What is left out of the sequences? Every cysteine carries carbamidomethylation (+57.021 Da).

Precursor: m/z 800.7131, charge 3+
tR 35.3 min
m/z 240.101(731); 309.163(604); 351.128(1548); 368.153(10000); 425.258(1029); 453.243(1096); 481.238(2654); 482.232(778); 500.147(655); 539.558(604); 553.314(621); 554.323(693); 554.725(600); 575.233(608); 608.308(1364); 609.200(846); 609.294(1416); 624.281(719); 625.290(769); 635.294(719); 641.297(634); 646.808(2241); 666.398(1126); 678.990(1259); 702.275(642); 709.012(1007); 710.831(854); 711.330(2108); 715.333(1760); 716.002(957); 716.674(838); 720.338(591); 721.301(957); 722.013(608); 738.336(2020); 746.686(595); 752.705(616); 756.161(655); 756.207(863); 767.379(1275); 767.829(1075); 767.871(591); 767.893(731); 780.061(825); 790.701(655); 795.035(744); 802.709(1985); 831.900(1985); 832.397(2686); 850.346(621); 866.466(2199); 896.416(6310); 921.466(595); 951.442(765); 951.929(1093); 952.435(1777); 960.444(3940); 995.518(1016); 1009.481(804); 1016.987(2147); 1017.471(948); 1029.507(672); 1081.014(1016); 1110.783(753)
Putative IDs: {"[Gln->pyro-Glu]-QQQLQEELQCHEAELQHLR": "99%"}
PTMs: cyclisation to pyroglutamate on the N-terminus; Chemical formula: C100H158N32O35S; Monoisotopic mass: 2399.1288 Da; Matched intensity: 63%; Bonds covered: 13 of 18; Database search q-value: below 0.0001; Measured neutral mass: 2399.117 Da
Labelled peaks: b3-NH3 (351.128) | b3 (368.153) | y3 (425.258) | a4 (453.243) | b4 (481.238) | y4 (553.314) | b5 (609.294) | y10++ (646.808) | y5 (666.398) | y11++ (710.831) | b6-NH3 (721.301) | b6 (738.336) | y12++ (767.379) | b12++ (767.829) | prec-NH3+++ (795.035) | y13++ (831.900) | y13++ 13C (832.397) | b7-NH3 (850.346) | y7 (866.466) | y14++ (896.416) | y15-H2O++ (951.442) | y15-NH3++ (951.929) | y15-NH3++ 13C (952.435) | y15++ (960.444) | y8 (995.518) | y16++ (1016.987) | y17++ (1081.014)

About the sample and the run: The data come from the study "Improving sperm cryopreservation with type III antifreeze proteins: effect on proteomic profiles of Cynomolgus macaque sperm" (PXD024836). Experimental condition: organism: Macaca fascicularis; material: sperm. Protease for the digest: trypsin. Spectrometer: timsTOF Pro.